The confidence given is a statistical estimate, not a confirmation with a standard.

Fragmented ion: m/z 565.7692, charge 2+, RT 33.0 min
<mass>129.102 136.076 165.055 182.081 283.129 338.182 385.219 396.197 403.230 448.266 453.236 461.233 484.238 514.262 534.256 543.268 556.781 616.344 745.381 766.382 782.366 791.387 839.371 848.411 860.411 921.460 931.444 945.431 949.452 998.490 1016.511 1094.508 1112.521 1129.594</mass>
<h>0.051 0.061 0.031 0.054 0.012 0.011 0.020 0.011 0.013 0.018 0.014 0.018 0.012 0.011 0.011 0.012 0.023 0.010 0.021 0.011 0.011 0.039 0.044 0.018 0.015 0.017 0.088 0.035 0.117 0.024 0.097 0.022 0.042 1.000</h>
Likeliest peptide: YKRPMDGTY, secure
PTMs: none | Formula: C50H75N13O15S | Mass error: +1.1 ppm | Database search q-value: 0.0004 | Protein match: AT-rich interactive domain-containing protein 1A (ARID1A, O14497) | Location: 1369-1377 | Species: Homo sapiens | Neutral mass: 1129.524 Da
Annotated peaks: y1 (182.08); y2 (283.13); y7 (839.37); y8^2 (484.24); b3 (448.27); b6 (791.39); b6^2 (396.20); b7 (848.41); b8 (949.45); b8-H2O (931.44); a8 (921.46); immonium Y (136.08)
Further peaks fit a co-eluting peptide: RIDEARQEL, 2+, precursor 565.30. Ions: b3 (385.22); b4 (514.26); y5 (616.34); y6 (745.38); y7 (860.41)

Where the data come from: The sample material stems from Homo sapiens. Recorded for this sample: material: primary tumor tissue (colon); clinical group: colorectal adenocarcinoma; extract: HLA class I peptides (W6/32 immunoprecipitation). The peptides were not produced by a protease digestion step. The spectra were recorded on Orbitrap Ascend.